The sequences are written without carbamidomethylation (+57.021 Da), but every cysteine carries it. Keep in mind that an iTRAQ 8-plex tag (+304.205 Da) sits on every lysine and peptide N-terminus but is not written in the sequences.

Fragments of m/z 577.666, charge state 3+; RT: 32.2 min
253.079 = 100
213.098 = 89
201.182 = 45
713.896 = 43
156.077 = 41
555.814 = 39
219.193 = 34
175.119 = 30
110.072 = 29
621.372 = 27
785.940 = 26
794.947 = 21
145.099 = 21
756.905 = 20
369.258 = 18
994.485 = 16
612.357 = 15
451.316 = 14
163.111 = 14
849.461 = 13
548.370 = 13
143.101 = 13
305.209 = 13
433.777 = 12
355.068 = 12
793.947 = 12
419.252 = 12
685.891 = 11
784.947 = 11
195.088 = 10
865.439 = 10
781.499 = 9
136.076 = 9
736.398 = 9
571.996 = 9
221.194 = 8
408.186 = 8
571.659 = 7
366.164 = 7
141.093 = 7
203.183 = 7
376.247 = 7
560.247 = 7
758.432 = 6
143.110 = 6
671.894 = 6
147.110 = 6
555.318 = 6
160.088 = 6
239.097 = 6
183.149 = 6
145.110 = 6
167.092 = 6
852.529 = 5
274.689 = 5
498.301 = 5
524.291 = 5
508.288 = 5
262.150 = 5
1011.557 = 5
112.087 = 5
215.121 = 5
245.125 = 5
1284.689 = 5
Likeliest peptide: KEEDLFVSR
Chance of being right: 0.99
Matched intensity: 24%
Backbone bonds with an ion: 8 of 8
Measured neutral mass: 1729.976 Da
Specificity: one end was not made by the enzyme
Peak annotations: 555.814 -> b4^2+, 175.119 -> y1, 621.372 -> y5, 369.258 -> b1^2+, 994.485 -> y8, 612.357 -> b5^2+, 305.209 -> intact tag, 433.777 -> b2^2+, 685.891 -> b6^2+, 865.439 -> y7, 736.398 -> y6, 571.996 -> prec-17^3+, 571.659 -> prec-18^3+, 498.301 -> b3^2+, 508.288 -> y4, 262.150 -> y2, 112.087 -> immonium R-17, 245.125 -> y2-17

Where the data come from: Derived from Penaeus vannamei. Experimental condition: material: hepatopancreas; treatment: white spot syndrome virus infection; time: 12 h post infection. Digestion protease: trypsin. Source instrument: Q Exactive HF.